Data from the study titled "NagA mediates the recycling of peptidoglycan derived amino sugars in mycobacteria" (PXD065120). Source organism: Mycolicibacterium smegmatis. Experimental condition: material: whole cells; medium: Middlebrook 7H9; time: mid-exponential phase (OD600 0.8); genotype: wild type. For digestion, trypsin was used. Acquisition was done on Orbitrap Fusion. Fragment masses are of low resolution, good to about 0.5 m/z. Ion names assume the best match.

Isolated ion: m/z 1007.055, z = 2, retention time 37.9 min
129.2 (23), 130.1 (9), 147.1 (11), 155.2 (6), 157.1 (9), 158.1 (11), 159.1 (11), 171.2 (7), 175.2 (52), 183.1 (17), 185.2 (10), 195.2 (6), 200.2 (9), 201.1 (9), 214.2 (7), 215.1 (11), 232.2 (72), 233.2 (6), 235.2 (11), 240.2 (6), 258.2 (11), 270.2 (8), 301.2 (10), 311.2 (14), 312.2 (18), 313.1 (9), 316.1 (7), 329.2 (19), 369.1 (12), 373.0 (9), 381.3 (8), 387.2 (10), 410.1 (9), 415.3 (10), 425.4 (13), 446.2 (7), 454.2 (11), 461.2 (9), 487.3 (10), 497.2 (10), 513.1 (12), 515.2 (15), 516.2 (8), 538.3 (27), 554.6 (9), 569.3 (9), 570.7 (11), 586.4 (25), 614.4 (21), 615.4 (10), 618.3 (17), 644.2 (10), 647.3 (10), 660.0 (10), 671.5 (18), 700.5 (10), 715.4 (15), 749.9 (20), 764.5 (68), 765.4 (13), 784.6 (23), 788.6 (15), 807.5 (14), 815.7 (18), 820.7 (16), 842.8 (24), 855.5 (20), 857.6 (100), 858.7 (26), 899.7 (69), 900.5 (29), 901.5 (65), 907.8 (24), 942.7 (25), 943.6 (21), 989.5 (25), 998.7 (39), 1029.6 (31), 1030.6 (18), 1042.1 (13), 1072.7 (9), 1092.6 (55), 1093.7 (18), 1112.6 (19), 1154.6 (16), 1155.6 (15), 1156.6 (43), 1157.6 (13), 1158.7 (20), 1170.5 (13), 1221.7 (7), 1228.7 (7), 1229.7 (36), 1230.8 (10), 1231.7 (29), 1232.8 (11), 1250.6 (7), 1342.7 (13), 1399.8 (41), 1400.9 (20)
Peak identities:
y1 +R: 175.2
y3 +LH: 425.4
y4 +L: 538.3
y6 +PE: 764.5
y7 +H: 901.5
y8 +K: 1029.6
y9 +E: 1158.7
y10 +A: 1229.7
y11 +L: 1342.7
y12 +G: 1399.8
y12^2: 700.5
y15^2 +EWV: 907.8
b2 +KA: 200.2
b3 +E: 329.2
b5 +WV: 614.4
b6 +G: 671.5
b7 +L: 784.6
b8 +A: 855.5
b10 +EK: 1112.6
y1-NH3: 158.1
b2-NH3: 183.1
b3-H2O: 311.2
b11-H2O: 1231.7
a3: 301.2
a4: 487.3
a5: 586.4
a11: 1221.7
y2 or b3-NH3: 312.2
Imm-W: 159.1
b5 isotope: 615.4
y6 isotope: 765.4
y8 isotope: 1030.6
y10 isotope: 1230.8
b11-H2O isotope: 1232.8
y12 isotope: 1400.9
Shortlist:
1) KAEWVGLAEKHPELLHR (99%)
Modifications: none; Molecular formula: C92H145N27O24; Intensity explained: 41%; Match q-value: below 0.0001; Observed mass: 2012.095 Da